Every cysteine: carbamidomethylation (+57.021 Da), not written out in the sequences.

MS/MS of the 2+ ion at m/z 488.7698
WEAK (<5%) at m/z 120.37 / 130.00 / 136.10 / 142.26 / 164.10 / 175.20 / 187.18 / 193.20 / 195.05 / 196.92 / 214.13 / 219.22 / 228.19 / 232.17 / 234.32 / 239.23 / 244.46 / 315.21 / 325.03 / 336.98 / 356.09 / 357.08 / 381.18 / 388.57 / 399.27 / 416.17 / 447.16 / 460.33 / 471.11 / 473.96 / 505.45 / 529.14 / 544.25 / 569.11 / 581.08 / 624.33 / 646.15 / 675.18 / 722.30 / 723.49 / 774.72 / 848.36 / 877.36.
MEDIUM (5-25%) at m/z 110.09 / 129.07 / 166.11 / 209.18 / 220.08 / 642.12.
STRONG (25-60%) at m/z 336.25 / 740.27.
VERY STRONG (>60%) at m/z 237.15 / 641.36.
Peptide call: VHVPQPSGR 0.99
Monoisotopic mass: 975.5250 Da | Precursor error: +0.0 ppm | Intensity explained: 75% | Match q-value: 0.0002 | Stretches of unproven order: V1-H2, P4-Q5, P6-S7, G8-R9
Labelled peaks: 232.17 y2, 416.17 y4, 641.36 y6, 740.27 y7, 237.15 b2, 336.25 b3, 399.27 y4-NH3, 624.33 y6-NH3, 220.08 b2-NH3, 209.18 a2, 110.09 imm. H

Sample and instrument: Enzyme used for proteolysis: trypsin. Instrument used: Orbitrap Fusion Lumos. Expect fragment mass errors of up to 0.5 m/z.